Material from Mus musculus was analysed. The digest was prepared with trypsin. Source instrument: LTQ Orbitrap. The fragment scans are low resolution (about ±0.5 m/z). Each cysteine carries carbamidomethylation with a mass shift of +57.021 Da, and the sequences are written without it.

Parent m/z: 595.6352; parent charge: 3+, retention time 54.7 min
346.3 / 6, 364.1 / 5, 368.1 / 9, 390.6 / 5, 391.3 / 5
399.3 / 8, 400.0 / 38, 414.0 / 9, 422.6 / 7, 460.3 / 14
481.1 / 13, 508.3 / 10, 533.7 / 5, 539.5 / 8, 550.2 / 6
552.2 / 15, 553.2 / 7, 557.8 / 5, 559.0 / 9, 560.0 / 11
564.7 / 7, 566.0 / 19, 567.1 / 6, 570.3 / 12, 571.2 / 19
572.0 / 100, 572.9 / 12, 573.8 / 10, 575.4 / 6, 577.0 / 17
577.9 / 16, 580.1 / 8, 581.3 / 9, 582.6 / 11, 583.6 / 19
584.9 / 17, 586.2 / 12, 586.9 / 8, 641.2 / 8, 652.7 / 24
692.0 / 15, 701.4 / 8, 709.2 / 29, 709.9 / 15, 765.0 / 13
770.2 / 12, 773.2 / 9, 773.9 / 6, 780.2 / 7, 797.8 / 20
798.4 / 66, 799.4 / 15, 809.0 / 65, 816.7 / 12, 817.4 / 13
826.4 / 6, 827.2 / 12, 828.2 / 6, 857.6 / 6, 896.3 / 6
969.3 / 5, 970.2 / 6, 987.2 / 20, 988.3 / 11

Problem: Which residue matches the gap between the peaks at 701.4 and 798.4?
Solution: The spacing comes out at 97.0. That corresponds to proline (P), residue mass 97.1.

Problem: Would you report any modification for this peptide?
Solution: Yes, the peptide bears a heavy SILAC label on K16.

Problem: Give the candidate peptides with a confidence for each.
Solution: APAQLCEGCPLQGLHK(+6.02) (99%)

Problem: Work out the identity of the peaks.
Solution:
368.1 b4
400.0 y7^2
460.3 y4
481.1 b5
508.3 y9^2
570.3 y5-H2O
571.2 y5-NH3
572.0 y15^3
641.2 b6
652.7 y11^2
692.0 b13^2
701.4 y6
709.2 y12^2
770.2 b7
773.2 y13^2
798.4 y7
799.4 y7 isotope
809.0 y14^2
816.7 b15^2
827.2 b8
828.2 b8 isotope
857.6 y15^2
969.3 b9-H2O
987.2 b9
988.3 b9 isotope

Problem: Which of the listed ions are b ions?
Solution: b4, b5, b6, b7, b8, b9, b13 and b15.